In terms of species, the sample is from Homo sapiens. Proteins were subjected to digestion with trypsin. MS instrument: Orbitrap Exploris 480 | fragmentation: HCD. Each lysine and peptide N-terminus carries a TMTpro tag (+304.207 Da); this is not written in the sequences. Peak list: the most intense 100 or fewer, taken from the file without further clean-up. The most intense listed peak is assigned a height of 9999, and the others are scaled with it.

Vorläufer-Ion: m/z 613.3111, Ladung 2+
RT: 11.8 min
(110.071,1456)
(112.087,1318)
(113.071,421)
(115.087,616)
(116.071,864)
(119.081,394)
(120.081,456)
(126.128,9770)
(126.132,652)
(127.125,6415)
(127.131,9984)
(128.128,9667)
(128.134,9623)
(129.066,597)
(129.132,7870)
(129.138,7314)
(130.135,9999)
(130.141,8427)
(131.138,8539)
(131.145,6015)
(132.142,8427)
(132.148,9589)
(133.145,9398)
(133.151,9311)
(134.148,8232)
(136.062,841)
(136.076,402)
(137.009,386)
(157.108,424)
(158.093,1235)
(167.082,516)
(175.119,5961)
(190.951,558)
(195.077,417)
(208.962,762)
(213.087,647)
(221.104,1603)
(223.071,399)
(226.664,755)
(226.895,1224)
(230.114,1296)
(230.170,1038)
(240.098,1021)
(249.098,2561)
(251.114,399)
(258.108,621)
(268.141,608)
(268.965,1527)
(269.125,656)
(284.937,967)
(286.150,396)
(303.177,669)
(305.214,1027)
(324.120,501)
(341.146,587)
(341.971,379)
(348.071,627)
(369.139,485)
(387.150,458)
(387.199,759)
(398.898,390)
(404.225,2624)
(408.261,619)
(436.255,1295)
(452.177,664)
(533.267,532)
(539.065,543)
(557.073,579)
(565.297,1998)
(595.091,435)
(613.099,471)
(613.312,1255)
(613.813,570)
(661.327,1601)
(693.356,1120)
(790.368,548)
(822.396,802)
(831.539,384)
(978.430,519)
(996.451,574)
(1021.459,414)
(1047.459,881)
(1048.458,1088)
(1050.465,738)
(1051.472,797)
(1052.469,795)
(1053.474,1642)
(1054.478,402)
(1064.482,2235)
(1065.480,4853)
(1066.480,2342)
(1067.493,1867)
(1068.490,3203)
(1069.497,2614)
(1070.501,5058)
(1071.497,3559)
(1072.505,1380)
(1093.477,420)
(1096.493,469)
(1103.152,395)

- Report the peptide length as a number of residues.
  7 residues in total.

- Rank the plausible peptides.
  MEQETQR
Assignment confidence: 0.99

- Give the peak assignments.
  112.087	imm(R-NH3)
126.128	reporter
126.132	reporter
127.125	reporter
127.131	reporter
128.128	reporter
128.134	reporter
129.132	reporter
129.138	reporter
130.135	reporter
130.141	reporter
131.138	reporter
131.145	reporter
132.142	reporter
132.148	reporter
133.145	reporter
133.151	reporter
134.148	reporter
157.108	y1-H2O
158.093	y1-NH3
175.119	y1
286.150	y2-NH3
303.177	y2
305.214	tag ion
369.139	int(EQE-H2O)
387.150	int(EQE)
387.199	y3-NH3
404.225	y3
408.261	a1
436.255	b1
533.267	y4
565.297	b2
613.312	parent^2
613.813	parent^2 isotope
661.327	y5
693.356	b3
790.368	y6
822.396	b4

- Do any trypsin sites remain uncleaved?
  Zero missed sites.